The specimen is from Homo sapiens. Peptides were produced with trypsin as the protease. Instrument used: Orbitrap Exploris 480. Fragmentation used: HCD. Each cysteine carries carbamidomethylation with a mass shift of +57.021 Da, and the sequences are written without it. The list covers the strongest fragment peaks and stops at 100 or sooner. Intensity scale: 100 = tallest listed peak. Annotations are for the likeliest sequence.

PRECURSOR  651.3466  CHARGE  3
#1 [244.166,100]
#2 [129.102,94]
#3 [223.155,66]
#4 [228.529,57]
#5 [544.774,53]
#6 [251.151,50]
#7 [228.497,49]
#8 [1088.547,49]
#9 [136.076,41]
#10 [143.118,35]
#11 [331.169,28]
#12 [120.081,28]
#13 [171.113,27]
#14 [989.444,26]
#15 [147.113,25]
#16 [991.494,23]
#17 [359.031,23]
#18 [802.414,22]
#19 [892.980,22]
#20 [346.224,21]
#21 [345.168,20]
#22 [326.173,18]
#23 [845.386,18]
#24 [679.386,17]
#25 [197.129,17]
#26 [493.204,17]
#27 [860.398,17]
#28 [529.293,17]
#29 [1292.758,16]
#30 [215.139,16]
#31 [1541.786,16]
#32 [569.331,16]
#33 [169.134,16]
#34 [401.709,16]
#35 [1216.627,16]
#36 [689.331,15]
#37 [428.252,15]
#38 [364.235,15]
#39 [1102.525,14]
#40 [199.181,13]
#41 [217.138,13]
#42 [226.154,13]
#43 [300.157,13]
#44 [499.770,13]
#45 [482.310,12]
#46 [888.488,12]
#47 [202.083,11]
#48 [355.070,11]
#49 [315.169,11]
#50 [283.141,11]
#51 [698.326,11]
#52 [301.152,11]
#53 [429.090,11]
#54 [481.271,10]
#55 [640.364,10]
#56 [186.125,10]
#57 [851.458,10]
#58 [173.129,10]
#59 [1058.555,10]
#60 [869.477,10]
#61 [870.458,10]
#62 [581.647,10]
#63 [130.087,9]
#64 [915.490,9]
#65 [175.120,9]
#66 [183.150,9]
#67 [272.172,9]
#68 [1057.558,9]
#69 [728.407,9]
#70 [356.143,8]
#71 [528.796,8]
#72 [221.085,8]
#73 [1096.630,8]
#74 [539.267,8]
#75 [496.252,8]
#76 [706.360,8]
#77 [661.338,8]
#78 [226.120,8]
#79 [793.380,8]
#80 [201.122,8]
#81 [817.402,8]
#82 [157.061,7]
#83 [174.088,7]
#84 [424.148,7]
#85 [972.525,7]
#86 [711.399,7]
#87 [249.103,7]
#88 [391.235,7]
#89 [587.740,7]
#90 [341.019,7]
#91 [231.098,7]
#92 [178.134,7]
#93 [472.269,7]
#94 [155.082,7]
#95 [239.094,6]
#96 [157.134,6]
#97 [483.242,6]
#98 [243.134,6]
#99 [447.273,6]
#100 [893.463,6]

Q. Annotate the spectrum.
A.
244.166	y2
129.102	y1-H2O
223.155	a2
544.774	y9++
251.151	b2
1088.547	y9
120.081	imm F
147.113	y1
991.494	y8
346.224	b3-H2O
679.386	b6
1216.627	y10
364.235	b3
226.154	y2-H2O
301.152	DGK internal
481.271	b9++
851.458	y15++
130.087	y1-NH3
496.252	y8++
793.380	y6
391.235	y3
472.269	b9-H2O++
447.273	b4-H2O

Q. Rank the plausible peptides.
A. HIITVDGKPPTWSEFPK
Chance of being right: 98%
Probable co-eluting peptide: NSLESYAFNMK, 2+, precursor 652.30. Ions: b2 202.083, b3 315.169, y4 539.267, y7 860.398, y8 989.444, y9 1102.525